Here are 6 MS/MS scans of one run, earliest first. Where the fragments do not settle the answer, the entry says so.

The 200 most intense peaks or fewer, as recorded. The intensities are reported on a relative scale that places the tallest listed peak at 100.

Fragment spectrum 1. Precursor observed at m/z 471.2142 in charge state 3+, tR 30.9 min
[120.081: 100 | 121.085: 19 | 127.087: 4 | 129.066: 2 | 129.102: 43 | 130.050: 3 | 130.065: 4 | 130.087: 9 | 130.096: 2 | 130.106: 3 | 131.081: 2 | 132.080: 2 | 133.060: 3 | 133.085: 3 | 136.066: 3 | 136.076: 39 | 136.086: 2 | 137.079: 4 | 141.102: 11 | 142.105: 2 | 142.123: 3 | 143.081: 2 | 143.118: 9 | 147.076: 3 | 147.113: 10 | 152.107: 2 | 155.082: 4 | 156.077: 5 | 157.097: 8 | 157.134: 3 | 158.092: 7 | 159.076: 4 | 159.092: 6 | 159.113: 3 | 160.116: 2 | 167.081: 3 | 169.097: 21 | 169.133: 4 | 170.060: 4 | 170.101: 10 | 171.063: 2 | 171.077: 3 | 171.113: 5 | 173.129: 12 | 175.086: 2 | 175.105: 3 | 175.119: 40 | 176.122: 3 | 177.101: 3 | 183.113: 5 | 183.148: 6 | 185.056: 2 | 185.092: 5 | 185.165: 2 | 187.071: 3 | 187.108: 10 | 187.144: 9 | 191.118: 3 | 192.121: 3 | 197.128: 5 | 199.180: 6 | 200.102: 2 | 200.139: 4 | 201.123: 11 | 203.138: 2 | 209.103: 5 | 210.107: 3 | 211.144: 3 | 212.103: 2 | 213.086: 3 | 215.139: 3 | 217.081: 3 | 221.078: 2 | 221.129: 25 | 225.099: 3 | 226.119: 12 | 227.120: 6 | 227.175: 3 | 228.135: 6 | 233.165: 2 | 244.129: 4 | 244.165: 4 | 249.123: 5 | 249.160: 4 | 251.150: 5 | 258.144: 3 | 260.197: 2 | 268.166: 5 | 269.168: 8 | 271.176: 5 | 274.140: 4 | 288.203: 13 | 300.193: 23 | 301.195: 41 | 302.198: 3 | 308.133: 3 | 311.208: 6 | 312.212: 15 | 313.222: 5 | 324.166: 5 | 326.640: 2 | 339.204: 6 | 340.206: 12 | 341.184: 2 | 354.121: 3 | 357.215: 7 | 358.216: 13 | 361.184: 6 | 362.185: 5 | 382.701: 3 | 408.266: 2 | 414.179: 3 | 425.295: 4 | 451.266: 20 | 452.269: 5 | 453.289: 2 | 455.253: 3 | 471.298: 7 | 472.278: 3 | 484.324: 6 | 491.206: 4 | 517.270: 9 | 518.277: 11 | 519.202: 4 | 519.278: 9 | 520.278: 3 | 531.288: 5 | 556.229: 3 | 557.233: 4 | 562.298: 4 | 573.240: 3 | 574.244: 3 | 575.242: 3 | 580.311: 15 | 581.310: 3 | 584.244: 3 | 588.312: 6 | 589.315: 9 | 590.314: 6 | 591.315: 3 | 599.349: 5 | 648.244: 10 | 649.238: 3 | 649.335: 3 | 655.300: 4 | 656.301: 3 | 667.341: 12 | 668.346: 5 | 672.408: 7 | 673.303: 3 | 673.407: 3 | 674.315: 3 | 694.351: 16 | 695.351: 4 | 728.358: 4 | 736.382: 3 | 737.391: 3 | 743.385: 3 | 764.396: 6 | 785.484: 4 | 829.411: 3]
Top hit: M(ox)SHFEPSEYIR (confident, 98%)
Share of listed intensity explained: 31% | From protein: Aconitate hydratase, mitochondrial (Aco2, Q99KI0) | Protein positions: 34-44 | Order not shown by the fragments: M1-F4
Fragment assignments:
120.08  F immonium
121.09  F immonium iso1
136.08  Y immonium
137.08  Y immonium iso1
158.09  y1-NH3
171.08  b2-CH4SO
175.12  y1
176.12  y1 iso1
271.18  y2-NH3
288.20  y2
308.13  b3-CH4SO
354.12  b3-H2O
382.70  y6++
414.18  internal-HFE
451.27  y3
452.27  y3 iso1
491.21  a4
519.20  b4
562.30  y4-H2O
580.31  y4
581.31  y4 iso1
584.24  b5-CH4SO
648.24  b5
649.34  y5-H2O
667.34  y5
668.35  y5 iso1
764.40  y6

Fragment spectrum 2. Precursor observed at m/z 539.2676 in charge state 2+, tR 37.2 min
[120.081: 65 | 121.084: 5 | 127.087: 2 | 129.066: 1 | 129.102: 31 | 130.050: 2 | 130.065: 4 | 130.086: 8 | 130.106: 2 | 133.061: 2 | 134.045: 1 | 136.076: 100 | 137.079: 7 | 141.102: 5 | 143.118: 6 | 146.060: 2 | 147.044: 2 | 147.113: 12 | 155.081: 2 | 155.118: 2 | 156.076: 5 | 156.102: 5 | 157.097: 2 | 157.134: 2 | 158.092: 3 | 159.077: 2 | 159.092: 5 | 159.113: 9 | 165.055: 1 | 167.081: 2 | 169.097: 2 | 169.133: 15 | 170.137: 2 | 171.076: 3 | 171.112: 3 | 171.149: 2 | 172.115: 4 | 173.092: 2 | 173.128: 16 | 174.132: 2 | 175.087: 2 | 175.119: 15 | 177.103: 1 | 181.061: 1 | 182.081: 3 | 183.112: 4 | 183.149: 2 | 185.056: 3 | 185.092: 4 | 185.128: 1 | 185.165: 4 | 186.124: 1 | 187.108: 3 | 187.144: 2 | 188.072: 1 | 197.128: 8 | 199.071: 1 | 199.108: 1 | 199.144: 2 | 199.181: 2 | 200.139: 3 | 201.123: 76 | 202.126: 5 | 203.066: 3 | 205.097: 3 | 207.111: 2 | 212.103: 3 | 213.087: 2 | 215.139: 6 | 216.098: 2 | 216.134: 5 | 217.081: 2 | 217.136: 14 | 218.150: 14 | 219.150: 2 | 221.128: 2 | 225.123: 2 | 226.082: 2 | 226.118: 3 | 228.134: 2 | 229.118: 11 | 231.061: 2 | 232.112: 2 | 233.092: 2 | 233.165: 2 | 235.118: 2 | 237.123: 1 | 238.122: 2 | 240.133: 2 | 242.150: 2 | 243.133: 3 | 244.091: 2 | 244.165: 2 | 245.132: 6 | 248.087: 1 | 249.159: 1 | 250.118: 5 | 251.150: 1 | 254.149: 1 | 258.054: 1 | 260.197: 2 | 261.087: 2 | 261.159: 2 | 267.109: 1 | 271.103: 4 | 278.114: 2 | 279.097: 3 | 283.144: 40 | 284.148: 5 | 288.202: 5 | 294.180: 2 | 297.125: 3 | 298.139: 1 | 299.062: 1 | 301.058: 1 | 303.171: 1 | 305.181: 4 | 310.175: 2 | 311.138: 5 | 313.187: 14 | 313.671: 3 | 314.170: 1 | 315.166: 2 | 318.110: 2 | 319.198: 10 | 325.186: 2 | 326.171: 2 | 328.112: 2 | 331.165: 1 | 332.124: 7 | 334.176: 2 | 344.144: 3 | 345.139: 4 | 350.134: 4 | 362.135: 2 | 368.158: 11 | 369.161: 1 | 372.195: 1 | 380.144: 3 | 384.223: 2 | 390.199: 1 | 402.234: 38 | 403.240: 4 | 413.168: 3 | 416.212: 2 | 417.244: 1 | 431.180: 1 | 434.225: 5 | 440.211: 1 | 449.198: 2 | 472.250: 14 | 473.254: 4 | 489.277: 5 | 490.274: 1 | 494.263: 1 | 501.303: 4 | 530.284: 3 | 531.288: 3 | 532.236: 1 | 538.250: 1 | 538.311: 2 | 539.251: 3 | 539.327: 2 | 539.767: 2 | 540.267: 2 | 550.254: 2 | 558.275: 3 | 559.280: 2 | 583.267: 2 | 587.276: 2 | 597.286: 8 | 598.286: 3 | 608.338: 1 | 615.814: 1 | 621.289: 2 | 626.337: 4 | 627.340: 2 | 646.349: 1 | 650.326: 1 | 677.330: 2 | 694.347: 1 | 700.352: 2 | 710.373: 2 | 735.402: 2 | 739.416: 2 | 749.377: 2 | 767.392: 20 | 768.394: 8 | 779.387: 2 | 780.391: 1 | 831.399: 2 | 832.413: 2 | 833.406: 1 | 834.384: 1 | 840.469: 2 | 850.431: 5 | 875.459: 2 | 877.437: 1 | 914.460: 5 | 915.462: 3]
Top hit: YFGIYDTAK (confident, 99%)
Share of listed intensity explained: 49% | From protein: ADP/ATP translocase 2 (Slc25a5, P51881) | Protein positions: 191-199 | Order not shown by the fragments: none
Fragment assignments:
120.08  F immonium
121.08  F immonium iso1
129.10  y1-H2O
130.09  y1-NH3
136.08  Y immonium
137.08  Y immonium iso1
143.12  internal-GI-CO
147.11  y1
155.08  internal-TA-H2O
171.11  internal-GI
173.09  internal-TA
177.10  internal-FG-CO
199.07  internal-DT-H2O
200.14  y2-H2O
201.12  y2-NH3
202.13  y2-NH3 iso1
205.10  internal-FG
217.08  internal-DT
218.15  y2
279.10  internal-YD
283.14  a2
284.15  a2 iso1
311.14  b2
319.20  y3
334.18  internal-GIY
362.14  internal-YDT-H2O
368.16  b3
369.16  b3 iso1
380.14  internal-YDT
416.21  y4-H2O
434.23  y4
597.29  y5
598.29  y5 iso1
710.37  y6
749.38  y7-H2O
767.39  y7
768.39  y7 iso1
914.46  y8
915.46  y8 iso1

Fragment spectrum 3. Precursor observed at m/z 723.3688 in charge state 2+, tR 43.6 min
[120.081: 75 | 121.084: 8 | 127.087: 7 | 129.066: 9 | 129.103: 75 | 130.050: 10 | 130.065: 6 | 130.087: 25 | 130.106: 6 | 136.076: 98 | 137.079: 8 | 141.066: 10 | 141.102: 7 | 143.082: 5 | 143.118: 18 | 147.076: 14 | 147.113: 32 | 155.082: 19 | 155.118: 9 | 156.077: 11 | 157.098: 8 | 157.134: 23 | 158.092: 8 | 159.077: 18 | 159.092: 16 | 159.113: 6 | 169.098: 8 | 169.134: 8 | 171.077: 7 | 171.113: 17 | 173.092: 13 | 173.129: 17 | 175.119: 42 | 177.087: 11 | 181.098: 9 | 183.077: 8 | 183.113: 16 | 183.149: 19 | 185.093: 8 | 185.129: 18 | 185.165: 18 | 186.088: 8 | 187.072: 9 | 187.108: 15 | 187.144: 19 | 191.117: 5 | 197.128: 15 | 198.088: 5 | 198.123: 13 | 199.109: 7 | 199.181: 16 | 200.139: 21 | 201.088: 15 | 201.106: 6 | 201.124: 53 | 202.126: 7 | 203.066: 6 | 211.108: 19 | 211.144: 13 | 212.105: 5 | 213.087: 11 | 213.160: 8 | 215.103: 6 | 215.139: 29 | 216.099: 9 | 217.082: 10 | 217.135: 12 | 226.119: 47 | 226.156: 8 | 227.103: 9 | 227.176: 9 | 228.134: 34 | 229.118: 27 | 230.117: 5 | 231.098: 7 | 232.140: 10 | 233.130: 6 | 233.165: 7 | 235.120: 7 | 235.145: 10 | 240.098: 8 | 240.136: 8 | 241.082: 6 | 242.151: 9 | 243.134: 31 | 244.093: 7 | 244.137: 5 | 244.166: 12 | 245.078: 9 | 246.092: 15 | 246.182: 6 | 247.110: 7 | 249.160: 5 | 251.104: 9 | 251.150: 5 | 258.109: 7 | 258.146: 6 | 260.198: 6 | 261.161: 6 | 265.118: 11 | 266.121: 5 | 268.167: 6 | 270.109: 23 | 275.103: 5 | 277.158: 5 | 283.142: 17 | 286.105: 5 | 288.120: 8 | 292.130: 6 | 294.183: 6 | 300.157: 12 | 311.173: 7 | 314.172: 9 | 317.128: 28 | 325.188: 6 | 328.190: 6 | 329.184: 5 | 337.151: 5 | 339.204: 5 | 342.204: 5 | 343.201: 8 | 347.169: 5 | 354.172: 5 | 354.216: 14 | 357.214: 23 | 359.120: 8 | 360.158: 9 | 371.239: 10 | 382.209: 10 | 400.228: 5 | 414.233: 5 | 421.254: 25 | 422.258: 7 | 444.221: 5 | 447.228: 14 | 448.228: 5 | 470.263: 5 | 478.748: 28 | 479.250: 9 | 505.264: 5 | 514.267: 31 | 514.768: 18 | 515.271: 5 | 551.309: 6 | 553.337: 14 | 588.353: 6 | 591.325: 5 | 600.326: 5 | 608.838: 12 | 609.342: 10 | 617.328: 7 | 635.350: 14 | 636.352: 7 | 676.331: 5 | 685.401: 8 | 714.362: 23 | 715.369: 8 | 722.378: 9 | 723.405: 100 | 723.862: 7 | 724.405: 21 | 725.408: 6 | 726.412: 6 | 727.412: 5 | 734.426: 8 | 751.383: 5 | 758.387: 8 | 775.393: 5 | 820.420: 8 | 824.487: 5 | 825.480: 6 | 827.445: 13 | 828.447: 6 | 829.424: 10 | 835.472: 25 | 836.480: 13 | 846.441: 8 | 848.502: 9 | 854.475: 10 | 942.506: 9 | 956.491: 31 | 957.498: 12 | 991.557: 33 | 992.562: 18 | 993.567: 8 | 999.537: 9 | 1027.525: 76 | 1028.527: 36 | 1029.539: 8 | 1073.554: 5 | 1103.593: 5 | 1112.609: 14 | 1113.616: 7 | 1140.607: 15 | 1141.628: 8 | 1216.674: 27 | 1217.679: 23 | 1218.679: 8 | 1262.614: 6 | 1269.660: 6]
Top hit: TIRPMDIEAIEAS (confident, 99%)
Share of listed intensity explained: 18% | From protein: Pyruvate dehydrogenase E1 component subunit beta, mitochondrial (Pdhb, Q9D051) | Protein positions: 270-282 | Order not shown by the fragments: T1-I2, P4-D6, A12-S13
Fragment assignments:
159.08  y2-H2O
177.09  y2
187.14  a2
197.13  b2-H2O
215.14  b2
288.12  y3-H2O
354.22  b3-NH3
371.24  b3
478.75  b8++
479.25  b8++ iso1
505.26  b9-H2O++
514.27  b9++
514.77  b9++ iso1
515.27  b9++ iso2
714.36  b6
715.37  b6 iso1
827.45  b7
828.45  b7 iso1
956.49  b8
957.50  b8 iso1
999.54  a9
1027.53  b9
1028.53  b9 iso1
1029.54  b9 iso2
1112.61  a10
1113.62  a10 iso1
1140.61  b10
1269.66  b11

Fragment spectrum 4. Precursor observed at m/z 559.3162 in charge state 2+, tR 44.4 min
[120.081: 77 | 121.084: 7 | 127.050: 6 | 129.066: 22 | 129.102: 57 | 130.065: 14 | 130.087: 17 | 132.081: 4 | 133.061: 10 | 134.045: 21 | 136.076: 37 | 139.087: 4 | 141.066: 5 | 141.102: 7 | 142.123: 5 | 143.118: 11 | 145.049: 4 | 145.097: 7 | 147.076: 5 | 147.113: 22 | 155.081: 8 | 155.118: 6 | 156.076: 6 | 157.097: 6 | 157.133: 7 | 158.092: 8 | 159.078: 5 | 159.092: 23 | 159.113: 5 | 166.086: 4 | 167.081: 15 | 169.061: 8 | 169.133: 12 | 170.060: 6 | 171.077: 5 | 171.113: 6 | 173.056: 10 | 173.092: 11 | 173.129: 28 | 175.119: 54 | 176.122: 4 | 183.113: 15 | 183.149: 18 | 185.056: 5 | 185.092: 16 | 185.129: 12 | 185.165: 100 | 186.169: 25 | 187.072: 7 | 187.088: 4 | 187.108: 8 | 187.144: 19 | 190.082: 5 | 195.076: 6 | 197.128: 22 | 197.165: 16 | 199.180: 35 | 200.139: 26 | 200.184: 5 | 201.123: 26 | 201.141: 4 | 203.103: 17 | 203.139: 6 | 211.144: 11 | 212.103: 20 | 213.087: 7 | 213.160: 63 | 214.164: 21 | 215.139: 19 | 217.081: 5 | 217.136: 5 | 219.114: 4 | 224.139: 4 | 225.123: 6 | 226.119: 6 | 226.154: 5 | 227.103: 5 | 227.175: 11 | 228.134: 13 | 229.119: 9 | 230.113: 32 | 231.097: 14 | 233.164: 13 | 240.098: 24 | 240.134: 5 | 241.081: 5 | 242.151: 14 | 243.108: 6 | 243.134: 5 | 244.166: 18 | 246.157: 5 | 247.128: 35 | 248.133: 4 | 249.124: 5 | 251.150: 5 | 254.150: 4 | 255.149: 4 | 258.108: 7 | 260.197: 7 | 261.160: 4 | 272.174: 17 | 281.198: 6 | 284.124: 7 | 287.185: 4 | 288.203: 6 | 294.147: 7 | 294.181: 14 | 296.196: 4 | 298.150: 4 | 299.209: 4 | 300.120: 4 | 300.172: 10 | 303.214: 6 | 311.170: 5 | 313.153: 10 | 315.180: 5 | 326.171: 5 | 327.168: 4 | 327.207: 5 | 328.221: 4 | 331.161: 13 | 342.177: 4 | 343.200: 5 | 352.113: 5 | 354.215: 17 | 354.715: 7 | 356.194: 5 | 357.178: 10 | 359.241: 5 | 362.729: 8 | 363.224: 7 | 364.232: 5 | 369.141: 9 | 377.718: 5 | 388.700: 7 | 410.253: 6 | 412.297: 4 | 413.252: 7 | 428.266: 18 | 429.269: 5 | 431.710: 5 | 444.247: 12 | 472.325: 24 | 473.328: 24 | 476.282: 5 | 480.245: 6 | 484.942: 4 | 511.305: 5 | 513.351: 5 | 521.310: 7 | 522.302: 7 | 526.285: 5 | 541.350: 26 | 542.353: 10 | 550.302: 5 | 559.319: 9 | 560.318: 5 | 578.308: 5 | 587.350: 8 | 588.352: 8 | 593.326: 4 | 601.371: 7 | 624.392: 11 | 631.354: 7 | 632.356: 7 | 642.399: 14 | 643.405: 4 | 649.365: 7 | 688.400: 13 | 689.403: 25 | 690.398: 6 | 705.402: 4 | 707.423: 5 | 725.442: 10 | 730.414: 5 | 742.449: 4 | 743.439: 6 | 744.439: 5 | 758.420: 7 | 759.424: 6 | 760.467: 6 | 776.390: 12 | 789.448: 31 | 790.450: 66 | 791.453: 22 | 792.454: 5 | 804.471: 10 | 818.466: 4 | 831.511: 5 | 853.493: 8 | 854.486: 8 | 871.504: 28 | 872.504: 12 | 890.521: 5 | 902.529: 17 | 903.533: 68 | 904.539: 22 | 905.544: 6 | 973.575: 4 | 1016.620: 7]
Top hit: KWLITTQLD (likely, 80%) / other (unlikely, 20%)
Fragment assignments:
134.05  y1
159.09  W immonium
229.12  y2-H2O
247.13  y2
248.13  y2 iso1
287.19  a2
315.18  b2
357.18  y3-H2O
363.22  b6-H2O++
410.25  b3-H2O
428.27  b3
429.27  b3 iso1
513.35  a4
541.35  b4
542.35  b4 iso1
559.32  prec++
624.39  b5-H2O
642.40  b5
643.41  b5 iso1
743.44  b6
744.44  b6 iso1
853.49  b7-H2O
871.50  b7
872.50  b7 iso1

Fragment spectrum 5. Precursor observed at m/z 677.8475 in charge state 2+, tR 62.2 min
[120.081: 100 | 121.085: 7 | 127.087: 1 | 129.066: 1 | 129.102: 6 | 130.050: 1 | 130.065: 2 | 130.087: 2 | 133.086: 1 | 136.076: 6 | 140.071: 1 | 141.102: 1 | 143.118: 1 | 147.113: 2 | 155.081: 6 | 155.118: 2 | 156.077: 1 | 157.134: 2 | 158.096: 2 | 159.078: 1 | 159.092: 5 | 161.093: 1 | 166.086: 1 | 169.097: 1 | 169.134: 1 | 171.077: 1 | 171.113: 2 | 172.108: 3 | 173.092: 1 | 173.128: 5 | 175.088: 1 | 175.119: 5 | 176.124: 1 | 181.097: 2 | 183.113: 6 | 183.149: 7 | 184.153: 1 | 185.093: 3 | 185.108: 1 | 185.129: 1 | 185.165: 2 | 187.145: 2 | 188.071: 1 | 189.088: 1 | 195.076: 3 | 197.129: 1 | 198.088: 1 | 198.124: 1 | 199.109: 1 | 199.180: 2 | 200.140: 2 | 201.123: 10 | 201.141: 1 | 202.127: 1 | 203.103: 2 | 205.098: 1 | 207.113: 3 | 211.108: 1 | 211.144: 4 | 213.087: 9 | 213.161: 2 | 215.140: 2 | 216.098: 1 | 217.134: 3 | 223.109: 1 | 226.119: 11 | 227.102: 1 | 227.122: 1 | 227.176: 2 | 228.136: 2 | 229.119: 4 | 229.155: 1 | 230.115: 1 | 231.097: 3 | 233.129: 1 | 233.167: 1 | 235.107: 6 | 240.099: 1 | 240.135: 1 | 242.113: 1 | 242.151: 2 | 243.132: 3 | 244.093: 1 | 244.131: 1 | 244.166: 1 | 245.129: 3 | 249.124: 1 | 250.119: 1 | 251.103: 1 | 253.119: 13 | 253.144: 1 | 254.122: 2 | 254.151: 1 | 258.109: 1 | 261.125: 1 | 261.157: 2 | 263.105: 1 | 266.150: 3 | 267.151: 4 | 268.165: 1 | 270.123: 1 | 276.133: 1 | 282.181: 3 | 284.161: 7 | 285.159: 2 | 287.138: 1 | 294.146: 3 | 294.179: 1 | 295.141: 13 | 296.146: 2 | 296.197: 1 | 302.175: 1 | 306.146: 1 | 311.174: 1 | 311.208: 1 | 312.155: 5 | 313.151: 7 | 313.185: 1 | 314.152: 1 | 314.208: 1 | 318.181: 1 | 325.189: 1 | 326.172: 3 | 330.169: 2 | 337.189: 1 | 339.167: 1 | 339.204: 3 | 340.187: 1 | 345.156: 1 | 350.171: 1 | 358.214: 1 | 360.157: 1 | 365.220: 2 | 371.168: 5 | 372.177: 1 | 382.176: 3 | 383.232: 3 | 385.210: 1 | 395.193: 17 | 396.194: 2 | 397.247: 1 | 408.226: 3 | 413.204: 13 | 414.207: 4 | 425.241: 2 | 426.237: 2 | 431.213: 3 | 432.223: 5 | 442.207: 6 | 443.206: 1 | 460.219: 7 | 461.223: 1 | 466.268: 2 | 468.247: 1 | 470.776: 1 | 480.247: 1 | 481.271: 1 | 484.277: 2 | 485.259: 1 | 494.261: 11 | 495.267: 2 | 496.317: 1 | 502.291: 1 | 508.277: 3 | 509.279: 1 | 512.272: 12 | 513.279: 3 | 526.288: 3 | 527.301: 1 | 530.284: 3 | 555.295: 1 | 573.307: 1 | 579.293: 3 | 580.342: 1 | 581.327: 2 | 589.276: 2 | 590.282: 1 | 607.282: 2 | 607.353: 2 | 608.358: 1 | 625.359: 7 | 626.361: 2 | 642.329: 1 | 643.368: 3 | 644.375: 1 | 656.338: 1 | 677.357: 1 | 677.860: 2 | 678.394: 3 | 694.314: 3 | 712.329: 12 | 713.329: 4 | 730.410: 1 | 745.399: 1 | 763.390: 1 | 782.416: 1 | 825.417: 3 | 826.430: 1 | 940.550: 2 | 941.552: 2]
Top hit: ETVTVLPGASFFS (confident, 99%)
Share of listed intensity explained: 51% | From protein: Succinyl-CoA:3-ketoacid coenzyme A transferase 1, mitochondrial (Oxct1, Q9D0K2) | Protein positions: 369-381 | Order not shown by the fragments: E1-T2, P7-F11, F12-S13
Fragment assignments:
120.08  F immonium
121.09  F immonium iso1
127.09  internal-PG-CO
129.07  internal-GA
155.08  internal-PG
159.08  internal-AS
173.13  internal-TV-CO
183.11  internal-TV-H2O
183.15  internal-LP-CO
184.15  internal-LP-CO iso1
185.17  internal-VL-CO
198.09  internal-GAS-H2O
201.12  internal-TV
202.13  internal-TV iso1
203.10  a2
211.14  internal-LP
213.09  b2-H2O
213.16  internal-VL
216.10  internal-GAS
226.12  internal-PGA
227.12  internal-PGA iso1
231.10  b2
235.11  y2-H2O
253.12  y2
254.12  y2 iso1
268.17  internal-LPG
296.20  internal-TVL-H2O
302.18  a3
306.15  internal-ASF
312.16  b3-H2O
313.15  internal-PGAS
314.15  internal-PGAS iso1
314.21  internal-TVL
330.17  b3
339.20  internal-LPGA
382.18  y3-H2O
413.20  b4-H2O
414.21  b4-H2O iso1
431.21  b4
460.22  internal-PGASF
461.22  internal-PGASF iso1
502.29  a5
512.27  b5-H2O
513.28  b5-H2O iso1
530.28  b5
625.36  b6-H2O
626.36  b6-H2O iso1
643.37  b6
644.38  b6 iso1
694.31  y7-H2O
712.33  y7
713.33  y7 iso1
825.42  y8

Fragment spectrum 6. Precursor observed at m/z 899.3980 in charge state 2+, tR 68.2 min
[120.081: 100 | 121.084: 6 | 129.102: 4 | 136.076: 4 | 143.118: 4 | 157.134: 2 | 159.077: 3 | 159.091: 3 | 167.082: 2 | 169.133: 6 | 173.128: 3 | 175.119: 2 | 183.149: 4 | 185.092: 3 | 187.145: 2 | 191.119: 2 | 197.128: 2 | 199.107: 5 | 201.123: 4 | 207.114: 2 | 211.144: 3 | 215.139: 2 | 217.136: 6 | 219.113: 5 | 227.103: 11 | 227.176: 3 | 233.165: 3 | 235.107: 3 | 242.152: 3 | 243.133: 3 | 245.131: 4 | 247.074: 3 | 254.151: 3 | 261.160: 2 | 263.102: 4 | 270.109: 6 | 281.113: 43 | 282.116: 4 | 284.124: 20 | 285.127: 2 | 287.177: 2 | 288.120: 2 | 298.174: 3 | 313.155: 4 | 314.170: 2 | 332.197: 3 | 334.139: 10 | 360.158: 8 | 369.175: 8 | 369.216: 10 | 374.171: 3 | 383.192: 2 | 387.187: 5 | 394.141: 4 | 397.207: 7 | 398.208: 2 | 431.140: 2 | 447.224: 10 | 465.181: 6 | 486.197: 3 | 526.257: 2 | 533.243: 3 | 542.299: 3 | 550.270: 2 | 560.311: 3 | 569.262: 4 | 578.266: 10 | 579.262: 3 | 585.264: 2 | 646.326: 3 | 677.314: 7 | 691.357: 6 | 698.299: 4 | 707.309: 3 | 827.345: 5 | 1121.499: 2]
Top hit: LMDFAIEEGDPEGIFD (possible, 60%) / other (possible, 40%)
Fragment assignments:
120.08  F immonium
121.08  F immonium iso1
191.12  internal-FA-CO
199.11  internal-PE-CO
215.14  internal-IE-CO
217.14  a2
219.11  internal-FA
227.10  internal-PE
233.17  internal-IF-CO
243.13  internal-IE
245.13  b2
247.07  internal-MD
261.16  internal-IF
263.10  y2-H2O
270.11  internal-GDP
281.11  y2
282.12  y2 iso1
284.12  internal-PEG
285.13  internal-PEG iso1
314.17  internal-AIE
332.20  internal-FAI
334.14  internal-DFA
360.16  b3
394.14  internal-MDF
397.21  internal-PEGI
398.21  internal-PEGI iso1
431.14  internal-EEGD
447.22  internal-DFAI
465.18  internal-MDFA
550.27  a5
578.27  b5
677.31  y6
691.36  b6
1121.50  b10

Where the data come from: Sample: Mus musculus. Kidney mitochondrial membranes (20 µg) digested with trypsin in 0.5% deoxycholate for 48 h; deoxycholate removed by ethyl acetate extraction; nano C18 reverse-phase LC, 84 min gradient; Q Exactive Plus, HCD top-10 DDA, label-free. Conditions of this sample: material: kidney mitochondrial membranes; genotype: wild type; health: healthy; time: age 4-5 weeks. For digestion, trypsin was used. Peptides were fragmented with HCD.